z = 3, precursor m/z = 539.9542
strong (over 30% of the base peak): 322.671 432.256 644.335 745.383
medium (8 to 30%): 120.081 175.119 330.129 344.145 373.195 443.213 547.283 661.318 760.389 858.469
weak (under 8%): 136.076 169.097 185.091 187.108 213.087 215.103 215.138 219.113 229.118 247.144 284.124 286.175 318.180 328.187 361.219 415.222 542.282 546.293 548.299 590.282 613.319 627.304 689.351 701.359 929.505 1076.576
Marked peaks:
* 175.12 = y1
* 361.22 = y3
* 432.26 = y4
* 547.28 = y5
* 644.34 = y6
* 322.67 = y6^2+
* 745.38 = y7
* 373.20 = y7^2+
* 858.47 = y8
* 929.51 = y9
* 1076.58 = y10
* 215.10 = b2
* 330.13 = b3
* 443.21 = b4
* 542.28 = b5
* 689.35 = b6
* 760.39 = b7
* 627.30 = y6-NH3
* 187.11 = a2
* 415.22 = a4
* 185.09 = int PD-CO
* 213.09 = int PD
* 215.14 = int IT
* 219.11 = int FA
* 229.12 = int DL
* 247.14 = int VF
* 284.12 = int PDA
* 286.18 = int AIT
* 318.18 = int VFA
* 328.19 = int DLV
* 344.15 = int DDL
* 120.08 = F immonium
Call: VDDLVFAITPDASVR [very high, 99%]
Error: -0.1 ppm
Explained intensity: 91%
Bond coverage: 12 of 14
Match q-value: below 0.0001
Protein match: Extracellular solute-binding protein, family 5 (Pden_1671, A1B2M4)
Protein's organism: Paracoccus denitrificans
Stretches of unproven order: V1-D2, S13-V14

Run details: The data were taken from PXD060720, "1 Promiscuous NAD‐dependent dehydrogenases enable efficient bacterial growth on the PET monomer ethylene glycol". The sample derives from Paracoccus denitrificans SD1. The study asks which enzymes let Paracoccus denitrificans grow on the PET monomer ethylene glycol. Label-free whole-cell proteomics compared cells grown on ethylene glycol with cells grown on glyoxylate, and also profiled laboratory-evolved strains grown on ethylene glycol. Sample details: material: cells. The proteins were cleaved with trypsin. Mass spectrometer Orbitrap Exploris 480, fragmentation HCD.